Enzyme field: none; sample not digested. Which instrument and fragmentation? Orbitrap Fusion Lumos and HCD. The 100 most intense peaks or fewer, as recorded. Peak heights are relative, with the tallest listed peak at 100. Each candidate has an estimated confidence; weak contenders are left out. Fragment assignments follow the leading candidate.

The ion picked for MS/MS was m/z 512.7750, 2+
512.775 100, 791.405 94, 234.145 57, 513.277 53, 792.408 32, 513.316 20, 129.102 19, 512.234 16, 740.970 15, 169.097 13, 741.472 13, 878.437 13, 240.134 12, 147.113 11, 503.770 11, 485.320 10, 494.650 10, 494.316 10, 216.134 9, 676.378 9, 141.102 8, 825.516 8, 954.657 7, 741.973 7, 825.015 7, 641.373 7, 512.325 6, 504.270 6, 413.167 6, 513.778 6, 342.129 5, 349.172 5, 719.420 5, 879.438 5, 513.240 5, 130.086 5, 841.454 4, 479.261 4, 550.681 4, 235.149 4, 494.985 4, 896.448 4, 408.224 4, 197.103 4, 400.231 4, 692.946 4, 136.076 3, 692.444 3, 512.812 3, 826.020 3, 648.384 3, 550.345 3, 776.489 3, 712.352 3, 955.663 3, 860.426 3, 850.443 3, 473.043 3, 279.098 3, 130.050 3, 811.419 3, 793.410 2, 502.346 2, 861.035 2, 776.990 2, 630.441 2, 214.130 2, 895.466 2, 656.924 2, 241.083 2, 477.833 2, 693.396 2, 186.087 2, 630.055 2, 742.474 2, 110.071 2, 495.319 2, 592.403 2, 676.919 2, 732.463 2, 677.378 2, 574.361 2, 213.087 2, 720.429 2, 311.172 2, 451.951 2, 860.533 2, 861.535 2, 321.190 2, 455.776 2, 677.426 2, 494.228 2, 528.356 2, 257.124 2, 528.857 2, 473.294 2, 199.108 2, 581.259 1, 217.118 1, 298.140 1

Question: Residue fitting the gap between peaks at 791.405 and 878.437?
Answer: For a gap of 87.032, the match is serine (S), with residue mass 87.032.

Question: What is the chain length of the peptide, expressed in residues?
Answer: Peptide length = 9 residues.

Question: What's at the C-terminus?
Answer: Residue: lysine (K).

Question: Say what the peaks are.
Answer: 147.113 is y1; 234.145 is y2; 349.172 is y3; 712.352 is y6; 811.419 is y7; 214.130 is b2; 400.231 is b4; 676.378 is b6; 791.405 is b7; 878.437 is b8; 129.102 is y1-H2O; 130.086 is y1-NH3; 216.134 is y2-H2O; 217.118 is y2-NH3; 494.228 is y4-H2O; 197.103 is b2-NH3; 860.426 is b8-H2O; 648.384 is a6; 850.443 is a8; 503.770 is parent-H2O++; 512.775 is parent++; 279.098 is internal-YD; 136.076 is imm Y; 235.149 is y2 isotope; 504.270 is parent-H2O++ isotope; 513.277 is parent++ isotope; 513.778 is parent++ 2nd isotope; 677.378 is b6 isotope; 792.408 is b7 isotope; 793.410 is b7 2nd isotope; 879.438 is b8 isotope

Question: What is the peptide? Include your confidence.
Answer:
1. GRVSIYDSK: 99%

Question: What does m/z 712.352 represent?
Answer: m/z 712.352 is identified as y6, representing the last 6 residues (SIYDSK), charge 1+.

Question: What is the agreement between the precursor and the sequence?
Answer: theoretical_mz=512.7747; error=+0.5 ppm.